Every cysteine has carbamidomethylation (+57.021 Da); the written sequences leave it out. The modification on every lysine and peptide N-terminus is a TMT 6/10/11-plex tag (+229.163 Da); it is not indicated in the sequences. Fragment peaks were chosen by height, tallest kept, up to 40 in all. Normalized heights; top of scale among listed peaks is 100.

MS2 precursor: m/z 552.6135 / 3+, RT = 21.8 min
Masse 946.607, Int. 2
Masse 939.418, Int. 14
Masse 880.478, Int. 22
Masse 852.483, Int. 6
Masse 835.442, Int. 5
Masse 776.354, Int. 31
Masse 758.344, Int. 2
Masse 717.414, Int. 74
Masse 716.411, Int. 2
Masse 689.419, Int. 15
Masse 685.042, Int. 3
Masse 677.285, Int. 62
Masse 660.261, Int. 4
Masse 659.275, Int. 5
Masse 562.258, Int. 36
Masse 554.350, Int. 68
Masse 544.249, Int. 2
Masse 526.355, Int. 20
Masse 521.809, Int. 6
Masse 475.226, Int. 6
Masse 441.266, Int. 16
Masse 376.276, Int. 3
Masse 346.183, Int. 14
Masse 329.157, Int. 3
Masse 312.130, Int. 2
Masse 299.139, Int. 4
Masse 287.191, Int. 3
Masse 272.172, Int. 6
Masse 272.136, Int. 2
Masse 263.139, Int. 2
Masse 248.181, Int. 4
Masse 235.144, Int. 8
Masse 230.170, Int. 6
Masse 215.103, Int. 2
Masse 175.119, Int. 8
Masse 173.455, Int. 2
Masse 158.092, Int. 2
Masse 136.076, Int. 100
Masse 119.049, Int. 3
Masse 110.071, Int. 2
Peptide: GPGLYYVDSEGNR - very strong
Modified residues: only the fixed ones; Error: +2.0 ppm; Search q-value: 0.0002; Protein: Proteasome subunit beta type-5 (PSMB5, P28074); Taxon: Homo sapiens; Precursor neutral mass: 1654.819 Da; Order not shown by the fragments: P2-G3, G11-N12
Labelled peaks: 136.076 imm Y, 717.414 b5+, 554.350 b4+, 677.285 y6+, 562.258 y5+, 776.354 y7+, 880.478 b6+, 526.355 a4+, 441.266 b3+, 689.419 a5+, 939.418 y8+, 346.183 y3+, 175.119 y1+, 235.144 int(YV-CO), 230.170 whole tag, 852.483 a6+, 475.226 y4+, 659.275 y6-H2O+, 660.261 y6-NH3+, 329.157 y3-NH3+, 287.191 b1+, 758.344 y7-H2O+, 158.092 y1-NH3+, 272.136 y2-NH3+, 215.103 int(VD), 263.139 int(YV), 544.249 y5-H2O+

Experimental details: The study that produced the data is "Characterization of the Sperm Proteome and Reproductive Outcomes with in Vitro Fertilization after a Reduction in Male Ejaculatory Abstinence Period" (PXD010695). The sample was sourced from Homo sapiens. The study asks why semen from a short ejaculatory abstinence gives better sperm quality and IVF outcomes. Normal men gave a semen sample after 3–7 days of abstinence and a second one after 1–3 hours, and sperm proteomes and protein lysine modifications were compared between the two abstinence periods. Recorded for this sample: material: sperm from semen; clinical group: normal. Protease for the digest: trypsin. Recorded with HCD fragmentation (instrument: Orbitrap Fusion).